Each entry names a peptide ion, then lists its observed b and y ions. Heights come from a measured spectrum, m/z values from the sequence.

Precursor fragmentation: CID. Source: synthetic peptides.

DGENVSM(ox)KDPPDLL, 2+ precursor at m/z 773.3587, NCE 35
	245.186   3 y2
	302.098   2 b3
	360.213   1 y3
	399.224   3 y7(2+)
	416.141   5 b4
	439.190   2 b8(2+)
	457.266   8 y4
	515.210   19 b5
	516.258   6 y9(2+)
	545.229   9 b10(2+)
	554.318   75 y5
	565.792   1 y10(2+)
	593.756   2 b11(2+)
	602.242   8 b6
	622.813   4 y11(2+)
	651.269   30 b12(2+)
	669.345   8 y6
	687.334   4 y12(2+)
	707.811   100 b13(2+)
	715.845   9 y13(2+)
	749.277   9 b7
	797.440   11 y7
	877.372   8 b8
	944.476   9 y8
	992.399   70 b9
	1031.508   38 y9
	1089.452   9 b10
	1130.576   4 y10
	1186.505   1 b11
	1244.619   1 y11
	1301.531   5 b12
	1373.662   1 y12
	1414.615   1 b13

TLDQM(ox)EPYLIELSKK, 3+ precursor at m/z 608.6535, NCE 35
	215.139   5 b2
	238.166   1 y4(2+)
	275.208   1 y2
	330.166   2 b3
	359.229   1 y6(2+)
	362.240   1 y3
	415.771   1 y7(2+)
	458.225   1 b4
	475.324   1 y4
	497.303   1 y8(2+)
	545.829   2 y9(2+)
	604.366   1 y5
	683.868   7 y11(2+)
	717.451   2 y6
	734.303   1 b6
	747.897   10 y12(2+)
	805.411   100 y13(2+)
	830.535   2 y7
	831.355   1 b7
	861.953   1 y14(2+)
	994.419   1 b8
	1090.651   1 y9
	1107.503   1 b9
	1219.693   1 y10
	1220.587   1 b10
	1349.629   1 b11
	1366.729   1 y11
	1462.713   1 b12
	1549.745   1 b13

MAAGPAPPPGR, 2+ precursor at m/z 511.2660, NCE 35
	175.119   7 y1
	203.085   8 b2
	232.140   1 y2
	262.153   16 y5(2+)
	274.122   11 b3
	329.193   5 y3
	331.143   20 b4
	346.198   29 y7(2+)
	374.709   15 y8(2+)
	410.227   39 y9(2+)
	426.246   13 y4
	428.196   6 b5
	445.746   13 y10(2+)
	499.233   64 b6
	523.299   100 y5
	594.336   6 y6
	596.286   4 b7
	691.389   58 y7
	693.339   5 b8
	748.410   28 y8
	790.392   1 b9
	819.447   15 y9
	847.413   1 b10
	890.484   3 y10

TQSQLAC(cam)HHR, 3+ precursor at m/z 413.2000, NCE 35
	175.119   6 y1
	225.122   1 y3(2+)
	230.114   15 b2
	305.137   1 y4(2+)
	312.178   2 y2
	317.146   7 b3
	340.656   2 y5(2+)
	397.198   12 y6(2+)
	445.204   1 b4
	449.237   2 y3
	461.227   2 y7(2+)
	463.711   1 b8(2+)
	504.743   100 y8(2+)
	532.241   2 b9(2+)
	558.288   1 b5
	568.773   2 y9(2+)
	629.325   1 b6
	680.305   1 y5
	793.389   1 y6

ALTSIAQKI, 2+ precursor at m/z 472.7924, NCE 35
	185.128   19 b2
	230.150   36 y4(2+)
	260.197   20 y2
	286.176   15 b3
	330.208   2 y6(2+)
	373.208   8 b4
	380.732   20 y7(2+)
	388.255   15 y3
	407.245   100 b8(2+)
	437.274   8 y8(2+)
	459.293   50 y4
	486.292   15 b5
	557.329   8 b6
	572.377   12 y5
	659.409   26 y6
	685.388   14 b7
	760.456   62 y7
	813.483   52 b8
	873.540   1 y8

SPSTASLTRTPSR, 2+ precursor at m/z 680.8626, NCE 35
	262.151   4 y2
	272.124   26 b3
	359.204   45 y3
	373.172   22 b4
	444.209   23 b5
	451.241   3 b9(2+)
	459.262   12 y8(2+)
	460.251   61 y4
	494.780   21 y9(2+)
	501.764   8 b10(2+)
	531.241   10 b6
	545.304   28 y10(2+)
	550.291   11 b11(2+)
	588.820   36 y11(2+)
	593.807   28 b12(2+)
	616.353   42 y5
	637.347   63 y12(2+)
	644.325   36 b7
	717.400   14 y6
	745.373   6 b8
	830.484   12 y7
	901.474   100 b9
	917.516   11 y8
	988.553   15 y9
	1002.521   35 b10
	1089.601   6 y10
	1099.574   5 b11
	1176.633   5 y11
	1186.606   52 b12
	1273.686   1 y12

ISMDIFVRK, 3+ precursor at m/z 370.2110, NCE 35
	147.113   1 y1
	152.111   1 y2(2+)
	201.123   4 b2
	275.179   1 y4(2+)
	303.214   1 y2
	331.721   9 y5(2+)
	332.164   3 b3
	389.235   2 y6(2+)
	402.282   1 y3
	447.191   3 b4
	454.755   36 y7(2+)
	481.760   1 b8(2+)
	498.271   100 y8(2+)
	549.351   1 y4
	560.275   1 b5
	662.435   1 y5
	707.343   1 b6
	777.462   1 y6

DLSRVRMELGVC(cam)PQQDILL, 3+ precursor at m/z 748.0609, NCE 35
	229.118   2 b2
	245.186   4 y2
	286.164   1 b5(2+)
	316.150   1 b3
	358.270   1 y3
	364.214   1 b6(2+)
	429.734   2 b7(2+)
	472.251   1 b4
	473.297   1 y4
	494.256   2 b8(2+)
	550.798   2 b9(2+)
	571.320   2 b5
	579.308   1 b10(2+)
	601.356   3 y5
	628.843   57 b11(2+)
	708.858   27 b12(2+)
	727.421   2 b6
	729.414   13 y6
	757.384   1 b13(2+)
	821.414   3 b14(2+)
	826.467   7 y7
	836.431   1 y14(2+)
	858.461   2 b7
	885.443   9 b15(2+)
	885.966   9 y15(2+)
	942.956   30 b16(2+)
	964.016   2 y16(2+)
	986.498   12 y8
	987.504   6 b8
	999.498   100 b17(2+)
	1007.532   5 y17(2+)
	1056.040   14 b18(2+)
	1085.566   1 y9
	1100.588   1 b9
	1142.587   1 y10
	1157.609   1 b10
	1255.672   1 y11
	1256.678   1 b11
	1384.714   1 y12
	1416.709   1 b12
	1641.820   1 b14

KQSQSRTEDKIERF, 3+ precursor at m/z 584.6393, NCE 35
	166.086   1 y1
	226.119   1 y3(2+)
	236.629   1 b4(2+)
	257.161   2 b2
	280.145   1 b5(2+)
	282.661   1 y4(2+)
	322.187   7 y2
	344.193   1 b3
	346.708   4 y5(2+)
	358.196   1 b6(2+)
	408.720   1 b7(2+)
	451.230   6 y3
	468.743   1 y7(2+)
	472.251   1 b4
	473.241   4 b8(2+)
	519.267   1 y8(2+)
	530.755   46 b9(2+)
	559.283   5 b5
	564.314   14 y4
	594.802   5 b10(2+)
	597.317   2 y9(2+)
	640.833   9 y10(2+)
	651.344   2 b11(2+)
	692.409   42 y5
	704.863   11 y11(2+)
	715.385   1 b6
	715.865   4 b12(2+)
	748.379   84 y12(2+)
	793.916   4 b13(2+)
	807.436   7 y6
	812.408   100 y13(2+)
	816.432   1 b7
	936.479   1 y7
	945.475   2 b8
	1037.526   2 y8
	1060.502   2 b9
	1188.597   1 b10
	1193.627   1 y9
	1280.659   1 y10
	1301.681   1 b11